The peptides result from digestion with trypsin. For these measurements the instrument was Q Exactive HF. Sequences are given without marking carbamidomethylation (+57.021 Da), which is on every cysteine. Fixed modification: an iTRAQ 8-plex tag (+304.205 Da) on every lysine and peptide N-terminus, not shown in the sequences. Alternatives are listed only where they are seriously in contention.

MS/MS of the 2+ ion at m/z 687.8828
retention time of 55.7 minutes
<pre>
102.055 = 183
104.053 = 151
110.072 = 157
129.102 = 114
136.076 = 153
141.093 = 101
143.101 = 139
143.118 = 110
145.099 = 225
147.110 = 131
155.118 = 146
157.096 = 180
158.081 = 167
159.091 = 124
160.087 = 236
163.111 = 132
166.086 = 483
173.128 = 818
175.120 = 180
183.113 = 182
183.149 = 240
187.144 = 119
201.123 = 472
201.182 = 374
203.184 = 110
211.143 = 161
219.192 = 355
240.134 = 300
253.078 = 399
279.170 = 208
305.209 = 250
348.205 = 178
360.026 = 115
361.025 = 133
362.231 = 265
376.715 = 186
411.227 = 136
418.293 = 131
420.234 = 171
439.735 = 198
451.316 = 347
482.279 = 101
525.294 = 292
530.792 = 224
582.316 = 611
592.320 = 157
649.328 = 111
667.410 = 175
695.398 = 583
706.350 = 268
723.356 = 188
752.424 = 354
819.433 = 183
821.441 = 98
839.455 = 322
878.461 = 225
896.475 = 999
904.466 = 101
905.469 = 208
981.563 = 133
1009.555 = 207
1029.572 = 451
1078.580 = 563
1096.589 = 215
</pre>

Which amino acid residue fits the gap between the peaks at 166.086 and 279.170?
The separation is 113.084, consistent with leucine or isoleucine (L/I) at residue mass 113.084.

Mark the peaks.
ion	m/z
y1+ +F	166.086
y2+ +L	279.170
b1+ +G	362.231
b2+ +Y	525.294
b3+ +G	582.316
b4+ +L	695.398
b5+ +G	752.424
b6+ +S	839.455
b7+ +G	896.475
b8+ +I	1009.555
b9+ +S	1096.589
b6-H2O+	821.441
b7-H2O+	878.461
b9-H2O+	1078.580
a8+	981.563
immonium Y	136.076
whole tag	305.209

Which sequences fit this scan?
{"GYGLGSGISLF": "99%"}

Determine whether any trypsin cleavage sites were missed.
None present.

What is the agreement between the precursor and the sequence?
The theoretical m/z is 687.8822, which gives an error of +0.9 ppm.

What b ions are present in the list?
b1, b2, b3, b4, b5, b6, b7, b8 and b9.